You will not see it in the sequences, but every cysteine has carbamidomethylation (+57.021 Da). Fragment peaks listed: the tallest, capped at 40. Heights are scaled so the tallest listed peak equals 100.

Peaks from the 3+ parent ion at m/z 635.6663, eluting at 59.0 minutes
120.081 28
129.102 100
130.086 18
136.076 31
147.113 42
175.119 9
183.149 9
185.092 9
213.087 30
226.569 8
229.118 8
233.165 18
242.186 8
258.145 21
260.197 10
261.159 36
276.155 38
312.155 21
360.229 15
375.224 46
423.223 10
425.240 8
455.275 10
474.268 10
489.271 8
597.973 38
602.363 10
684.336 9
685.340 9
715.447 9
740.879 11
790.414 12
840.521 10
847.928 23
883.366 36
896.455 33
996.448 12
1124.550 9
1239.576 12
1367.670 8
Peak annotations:
| m/z | ion |
|---|---|
| 129.10 | y1-18 |
| 147.11 | y1 |
| 597.97 | y15^3+ |
| 276.16 | y2 |
| 883.37 | y7 |
| 896.46 | y15^2+ |
| 213.09 | int(PD) |
| 120.08 | F immonium |
| 847.93 | y14^2+ |
| 312.16 | int(PDV) |
| 258.15 | y2-18 |
| 130.09 | y1-17 |
| 996.45 | y8 |
| 1239.58 | y10 |
| 790.41 | y13^2+ |
| 740.88 | y12^2+ |
| 455.28 | b8^2+ |
| 423.22 | y3 |
| 185.09 | int(PD-28) |
| 183.15 | a2 |
| 1124.55 | y9 |
| 684.34 | y11^2+ |
| 425.24 | b4 |
| 242.19 | int(LK) |
| 1367.67 | y11 |
Call: IPDVLKDKISEEDFEK
Confidence in the match: 75%
Other candidates: IPDVIKDKISEEDFEK, 25%
Observed mass: 1903.977 Da

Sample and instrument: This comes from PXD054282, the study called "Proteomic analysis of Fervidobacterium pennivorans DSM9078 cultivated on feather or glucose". The sample was prepared from Fervidobacterium pennivorans DSM 9078. Conditions of this sample: strain: DSM 9078; genome: CP003260. Enzyme used for proteolysis: trypsin. Measured on Orbitrap Exploris 480.